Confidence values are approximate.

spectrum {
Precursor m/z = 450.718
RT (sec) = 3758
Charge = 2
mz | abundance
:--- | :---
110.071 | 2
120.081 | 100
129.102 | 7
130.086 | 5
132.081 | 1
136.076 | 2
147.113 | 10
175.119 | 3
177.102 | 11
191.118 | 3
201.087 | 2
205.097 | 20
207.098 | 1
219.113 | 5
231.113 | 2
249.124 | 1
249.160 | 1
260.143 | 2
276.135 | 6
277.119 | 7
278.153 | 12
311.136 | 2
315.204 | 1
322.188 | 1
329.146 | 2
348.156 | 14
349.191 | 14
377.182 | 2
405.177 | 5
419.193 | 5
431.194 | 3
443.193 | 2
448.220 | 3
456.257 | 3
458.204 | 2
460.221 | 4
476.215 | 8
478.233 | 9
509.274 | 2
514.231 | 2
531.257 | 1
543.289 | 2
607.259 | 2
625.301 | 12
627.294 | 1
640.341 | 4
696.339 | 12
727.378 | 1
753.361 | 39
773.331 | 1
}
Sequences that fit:
* FGAFEAMK (prob. 99%)
Chemical formula: C42H61N9O11S | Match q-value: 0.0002 | Source protein: Citrate transport protein (g.42918, A0A1B6GPJ7) | Location: 106-113 | Observed mass: 899.421 Da
Ion assignments: imm(F) at 120.081, y1-H2O at 129.102, y1-NH3 at 130.086, y1 at 147.113, a2 at 177.102, int(AF-CO) at 191.118, int(EA) at 201.087, b2 at 205.097, int(AF) at 219.113, int(FE-CO) at 249.124, y2-H2O at 260.143, b3 at 276.135, int(FE) at 277.119, y2 at 278.153, int(AFE) at 348.156, y3 at 349.191, y7++ at 377.182, int(GAFE) at 405.177, int(AFEA) at 419.193, y4-H2O at 460.221, y4 at 478.233, y5 at 625.301, y6 at 696.339, y7 at 753.361

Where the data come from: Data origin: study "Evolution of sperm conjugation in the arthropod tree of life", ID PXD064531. Conditions of this sample: organism: Cuerna striata; material: spermatostyles (pooled from several males); extract: SDS-PAGE gel slice, in-gel tryptic digest; fraction: gel slice 3. The sample was digested using trypsin. MS/MS acquired on Orbitrap Fusion Lumos.